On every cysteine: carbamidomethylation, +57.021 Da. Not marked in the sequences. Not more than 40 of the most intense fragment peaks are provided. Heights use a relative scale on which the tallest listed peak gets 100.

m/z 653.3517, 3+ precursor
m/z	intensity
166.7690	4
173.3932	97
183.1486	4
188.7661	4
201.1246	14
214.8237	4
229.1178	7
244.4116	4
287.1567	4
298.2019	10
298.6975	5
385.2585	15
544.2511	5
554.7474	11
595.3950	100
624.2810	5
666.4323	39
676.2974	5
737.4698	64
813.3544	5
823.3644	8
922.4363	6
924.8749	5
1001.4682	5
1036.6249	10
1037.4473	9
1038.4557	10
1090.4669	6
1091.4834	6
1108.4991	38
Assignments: {"385.2585": "y3", "595.3950": "y5", "298.2019": "y5²⁺", "666.4323": "y6", "737.4698": "y7", "1036.6249": "y10", "229.1178": "b2", "676.2974": "b6", "823.3644": "b7", "922.4363": "b8", "1108.4991": "b10", "1091.4834": "b10-NH3", "201.1246": "a2"}
Sequence: DLGQFDFVDAIAAPLPLR (99%)
Error: +1.2 ppm
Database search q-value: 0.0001
From protein: Putative cytochrome P450 124 (FEAC_27970, A0A0D8FT83)
Organism: Ferrimicrobium acidiphilum

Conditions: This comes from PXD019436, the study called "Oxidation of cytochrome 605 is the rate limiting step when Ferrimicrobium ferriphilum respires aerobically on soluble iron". Sample species: Ferrimicrobium acidiphilum DSM 19497. Recorded for this sample: run type: fraction series; strain: DSM 19497; material: cells; fraction: basic reverse phase fraction 02. The enzyme used for digestion was trypsin. Data were collected with HCD fragmentation on Orbitrap Fusion.